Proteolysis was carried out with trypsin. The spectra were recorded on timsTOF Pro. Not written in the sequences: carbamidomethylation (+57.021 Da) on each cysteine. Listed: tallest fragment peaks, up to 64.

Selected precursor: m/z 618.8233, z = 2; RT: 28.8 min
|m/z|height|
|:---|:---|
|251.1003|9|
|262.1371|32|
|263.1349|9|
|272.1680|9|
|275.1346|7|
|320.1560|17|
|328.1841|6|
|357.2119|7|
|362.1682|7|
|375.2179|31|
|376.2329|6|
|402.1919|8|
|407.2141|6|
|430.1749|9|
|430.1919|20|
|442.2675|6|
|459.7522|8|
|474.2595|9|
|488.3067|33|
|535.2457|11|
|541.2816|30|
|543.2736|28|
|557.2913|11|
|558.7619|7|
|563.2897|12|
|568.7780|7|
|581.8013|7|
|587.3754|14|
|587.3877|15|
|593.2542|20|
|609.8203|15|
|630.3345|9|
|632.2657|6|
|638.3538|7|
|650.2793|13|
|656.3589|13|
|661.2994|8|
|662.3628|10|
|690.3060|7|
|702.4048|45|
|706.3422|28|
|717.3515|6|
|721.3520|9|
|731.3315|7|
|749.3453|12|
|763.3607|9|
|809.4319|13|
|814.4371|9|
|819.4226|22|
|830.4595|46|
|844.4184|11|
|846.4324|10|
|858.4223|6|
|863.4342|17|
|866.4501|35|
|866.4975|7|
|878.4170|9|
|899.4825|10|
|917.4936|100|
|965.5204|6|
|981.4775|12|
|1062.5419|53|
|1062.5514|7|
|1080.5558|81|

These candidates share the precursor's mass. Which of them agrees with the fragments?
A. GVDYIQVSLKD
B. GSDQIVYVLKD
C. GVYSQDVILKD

Which one? C, GVYSQDVILKD. The matched b and y ions number 4 for A, 3 for B and 12 for C.

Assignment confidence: almost certain
What each peak is: {"917.4936": "y8", "1080.5558": "y9", "1062.5419": "y9-H2O", "830.4595": "y7", "702.4048": "y6", "488.3067": "y4", "262.1371": "y2", "375.2179": "y3", "430.1919": "int. SQDV", "320.1560": "b3", "609.8203": "parent-H2O++", "587.3754": "y5", "650.2793": "b6", "749.3453": "b7", "844.4184": "b8-H2O", "535.2457": "b5", "899.4825": "y8-H2O", "251.1003": "int. YS", "721.3520": "a7", "357.2119": "y3-H2O", "581.8013": "y10-NH3++", "731.3315": "b7-H2O", "407.2141": "y7-NH3++", "632.2657": "b6-H2O", "328.1841": "int. DVI"}